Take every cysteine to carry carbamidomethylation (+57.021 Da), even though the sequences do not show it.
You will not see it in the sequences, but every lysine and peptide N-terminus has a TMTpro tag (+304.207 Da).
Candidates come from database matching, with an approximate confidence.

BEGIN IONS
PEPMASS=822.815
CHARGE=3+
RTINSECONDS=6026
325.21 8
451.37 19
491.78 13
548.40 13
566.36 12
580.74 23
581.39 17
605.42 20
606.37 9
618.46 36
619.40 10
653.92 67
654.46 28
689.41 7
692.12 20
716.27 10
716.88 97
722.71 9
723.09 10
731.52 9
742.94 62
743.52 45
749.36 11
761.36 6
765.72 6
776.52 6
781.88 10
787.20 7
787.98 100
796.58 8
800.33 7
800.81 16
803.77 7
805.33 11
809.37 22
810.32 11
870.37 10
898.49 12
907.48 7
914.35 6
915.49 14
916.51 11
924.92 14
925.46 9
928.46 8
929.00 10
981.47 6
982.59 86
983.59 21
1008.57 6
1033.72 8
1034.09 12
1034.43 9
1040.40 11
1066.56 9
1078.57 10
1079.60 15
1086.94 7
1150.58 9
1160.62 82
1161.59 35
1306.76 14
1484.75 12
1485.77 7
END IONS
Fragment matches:
451.37,y3+ +IYR
907.48,y7+
1160.62,y10+ +PGV
580.74,y10++
1484.75,y13+ +PQV
742.94,y13++
924.92,y17++
981.47,y18++ +L
618.46,b3+ +SLL
982.59,b7+
491.78,b7++
1079.60,b8+ +P
1306.76,b10+ +QV
653.92,b10++
1008.57,b17++
761.36,y6-NH3+
619.40,b3+ 13C
983.59,b7+ 13C
1161.59,y10+ 13C
1485.77,y13+ 13C
Putative peptide: SLLPPGLPQVPGVEVEVIYR
Confidence: very likely
Formula: C109[13C]7H189N25[15N]2O31; Calculated monoisotopic mass: 2465.4218 Da; Matched intensity: 44%; Cleavages seen: 7 of 19; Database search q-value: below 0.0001; Source protein: Regulatory protein (KY5_5875c, A0A291QHH1); Protein positions: 638-657; Protein's organism: Streptomyces formicae; Order not shown by the fragments: S1-L2, P4-L7, Q9-V10, P11-V13, E14-V17, I18-R20

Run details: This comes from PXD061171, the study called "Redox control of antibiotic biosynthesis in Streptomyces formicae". Sample origin: Streptomyces formicae. Sample conditions: material: whole-cell biomass; medium: SFM agar; time: 5 days growth. Cleaved with trypsin. Spectra from Orbitrap Eclipse, fragmentation method CID. Fragments were measured at unit resolution, so match them within 0.5 m/z.